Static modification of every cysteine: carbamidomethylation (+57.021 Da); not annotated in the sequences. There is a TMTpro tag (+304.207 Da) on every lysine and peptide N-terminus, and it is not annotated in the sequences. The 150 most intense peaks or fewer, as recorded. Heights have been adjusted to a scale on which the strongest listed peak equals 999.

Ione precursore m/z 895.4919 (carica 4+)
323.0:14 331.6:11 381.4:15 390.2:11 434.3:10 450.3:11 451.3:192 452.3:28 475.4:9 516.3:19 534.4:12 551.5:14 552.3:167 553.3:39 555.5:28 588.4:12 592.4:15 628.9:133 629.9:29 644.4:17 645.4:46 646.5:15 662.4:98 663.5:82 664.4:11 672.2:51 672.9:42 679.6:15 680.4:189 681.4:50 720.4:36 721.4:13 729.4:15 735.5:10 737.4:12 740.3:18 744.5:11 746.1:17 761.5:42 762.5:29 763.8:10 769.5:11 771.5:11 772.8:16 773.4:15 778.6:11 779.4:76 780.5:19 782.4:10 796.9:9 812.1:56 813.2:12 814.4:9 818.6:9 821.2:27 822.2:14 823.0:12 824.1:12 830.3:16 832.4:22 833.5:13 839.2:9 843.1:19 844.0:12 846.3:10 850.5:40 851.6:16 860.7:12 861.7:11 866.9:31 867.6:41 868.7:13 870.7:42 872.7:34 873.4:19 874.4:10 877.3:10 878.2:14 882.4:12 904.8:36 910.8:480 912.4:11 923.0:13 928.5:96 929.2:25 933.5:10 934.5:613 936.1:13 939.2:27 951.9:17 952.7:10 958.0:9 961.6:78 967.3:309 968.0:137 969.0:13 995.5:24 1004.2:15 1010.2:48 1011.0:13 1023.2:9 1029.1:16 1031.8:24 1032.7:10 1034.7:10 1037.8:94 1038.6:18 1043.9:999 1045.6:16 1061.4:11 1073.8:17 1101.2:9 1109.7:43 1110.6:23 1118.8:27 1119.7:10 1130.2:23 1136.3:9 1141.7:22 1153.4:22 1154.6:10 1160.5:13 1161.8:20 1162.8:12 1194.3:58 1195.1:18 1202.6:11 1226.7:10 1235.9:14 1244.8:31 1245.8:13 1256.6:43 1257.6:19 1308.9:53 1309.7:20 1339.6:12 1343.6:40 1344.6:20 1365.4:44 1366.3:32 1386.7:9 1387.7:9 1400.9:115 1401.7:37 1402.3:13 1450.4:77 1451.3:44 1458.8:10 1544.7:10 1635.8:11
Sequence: TSVQFQNFSPTVVHPGDLQTQLAVQTK
Confidence: 99%
Elemental formula: C148[13C]14H258N38[15N]4O48
Share of listed intensity explained: 28%
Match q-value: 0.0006
Protein match: AP-2 complex subunit alpha-1 (AP2A1, O95782)
Organism: Homo sapiens
Measured neutral mass: 3577.938 Da
Order taken from the database: T1-Q4, N7-F8, P10-V13, P15-L18
Peak assignments: 451.3 [y1], 452.3 [y1+i], 552.3 [y2], 553.3 [y2+i], 628.9 [b8^2], 662.4 [y3-18], 680.4 [y3], 681.4 [y3+i], 720.4 [b4], 721.4 [b4+i], 761.5 [y4-18], 779.4 [y4], 780.5 [y4+i], 832.4 [y5-18], 833.5 [y5-18+i], 867.6 [b5], 868.7 [b5+i], 870.7 [b13^2], 939.2 [b14^2], 995.5 [b6], 1118.8 [y18^2], 1130.2 [b18^2], 1194.3 [b19^2], 1244.8 [b20^2], 1256.6 [b8], 1257.6 [b8+i], 1308.9 [b21^2], 1343.6 [b9], 1344.6 [b9+i], 1365.4 [b22^2], 1400.9 [b23^2], 1450.4 [b24^2]

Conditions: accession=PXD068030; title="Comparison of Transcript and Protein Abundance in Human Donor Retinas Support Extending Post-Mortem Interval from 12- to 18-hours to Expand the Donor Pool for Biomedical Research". Sample species: Homo sapiens. Sample details: material: retina (macular punch inferior to fovea); mixed in multiplex: post-mortem interval 12 h and 18 h, 7 donors; fraction: high pH fraction 31% acetonitrile. Proteolysis was carried out with trypsin. The mass spectrometer used was Orbitrap Eclipse, with CID as the fragmentation method. MS2 resolution: low (0.5 m/z tolerance).